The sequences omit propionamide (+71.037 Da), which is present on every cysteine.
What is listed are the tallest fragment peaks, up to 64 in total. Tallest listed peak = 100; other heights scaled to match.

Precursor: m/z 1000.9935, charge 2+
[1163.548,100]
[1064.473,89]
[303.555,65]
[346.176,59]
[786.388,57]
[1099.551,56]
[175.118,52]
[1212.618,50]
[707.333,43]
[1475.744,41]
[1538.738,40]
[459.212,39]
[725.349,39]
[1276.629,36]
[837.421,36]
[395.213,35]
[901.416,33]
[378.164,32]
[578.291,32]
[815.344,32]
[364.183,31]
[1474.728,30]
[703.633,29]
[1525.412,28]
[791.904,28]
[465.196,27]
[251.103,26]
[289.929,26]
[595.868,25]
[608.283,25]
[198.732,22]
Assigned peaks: 175.118 = y1, 251.103 = int(SY), 346.176 = b3-H2O, 364.183 = b3, 378.164 = int(YVD), 395.213 = y3-CH4SO, 459.212 = y3, 465.196 = int(SYVD), 707.333 = b6-H2O, 725.349 = b6, 786.388 = y6, 837.421 = y7-CH4SO, 901.416 = y7, 1064.473 = y8, 1099.551 = y9-CH4SO, 1163.548 = y9, 1276.629 = y10, 1474.728 = y12-CH4SO, 1475.744 = y12-CH4SO 13C, 1538.738 = y12
Rank 1: LSYVDFLVYDVLDM(ox)HR (confidence 99%)
Mods: oxidation on M14
Formula: C92H137N21O27S
Calculated mass: 1999.9713 Da
Backbone bonds with an ion: 9 of 15
From protein: glutathione transferase (GSTM2, A5PKM0)
Residues: 164-179
Observed mass: 1999.972 Da

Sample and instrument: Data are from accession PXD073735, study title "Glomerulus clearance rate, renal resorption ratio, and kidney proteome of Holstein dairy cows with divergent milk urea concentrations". Sample species: Bos taurus. The sample: strain: German Holstein; material: kidney cortex and medulla; medium: total mixed ration, 15% crude protein. The digesting enzyme was trypsin. Acquisition was done on Q Exactive HF.